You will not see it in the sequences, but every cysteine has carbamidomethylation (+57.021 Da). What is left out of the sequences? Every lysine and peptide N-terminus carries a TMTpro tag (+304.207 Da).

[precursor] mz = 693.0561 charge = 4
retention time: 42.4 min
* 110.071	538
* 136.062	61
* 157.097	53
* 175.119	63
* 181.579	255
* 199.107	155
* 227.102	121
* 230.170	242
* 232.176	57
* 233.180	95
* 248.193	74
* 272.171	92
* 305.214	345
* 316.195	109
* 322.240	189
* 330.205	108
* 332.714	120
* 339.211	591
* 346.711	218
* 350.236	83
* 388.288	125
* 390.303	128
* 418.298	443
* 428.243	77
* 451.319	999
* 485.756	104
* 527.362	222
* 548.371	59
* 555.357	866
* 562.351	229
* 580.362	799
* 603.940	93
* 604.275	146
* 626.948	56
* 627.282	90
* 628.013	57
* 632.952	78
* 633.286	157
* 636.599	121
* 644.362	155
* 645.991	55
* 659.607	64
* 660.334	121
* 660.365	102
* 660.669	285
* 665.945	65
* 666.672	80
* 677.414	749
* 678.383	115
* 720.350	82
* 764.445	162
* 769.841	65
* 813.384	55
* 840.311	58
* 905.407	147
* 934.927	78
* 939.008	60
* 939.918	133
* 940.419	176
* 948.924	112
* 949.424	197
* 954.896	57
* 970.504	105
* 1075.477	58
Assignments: immonium H 110.071; PE-CO internal 199.107; PE internal 227.102; intact tag 305.214; y3-H2O++ 330.205; y3++ 339.211; b3++ 346.711; a1+ 390.303; b1+ 418.298; b4++ 428.243; y1+ 451.319; b5++ 485.756; a2+ 527.362; b2+ 555.357; y2-H2O+ 562.351; y2+ 580.362; y3+ 677.414; b9-H3PO4++ 720.350; y4+ 764.445; b11-H3PO4++ 813.384; b5+ 970.504
Hits:
* LHHYDERS(+79.97)DGES(+79.97)DSPEK: 0.70
* LHHYDERS(+79.97)DGESDS(+79.97)PEK: 0.25
Localization is not certain.
Observed mass: 2768.195 Da

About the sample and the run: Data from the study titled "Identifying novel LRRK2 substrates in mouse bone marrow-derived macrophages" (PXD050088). The sample under study is from Mus musculus. Sample details: material: bone marrow-derived macrophages. The digesting enzyme was trypsin. Fragment spectra were generated by HCD and measured on Orbitrap Eclipse.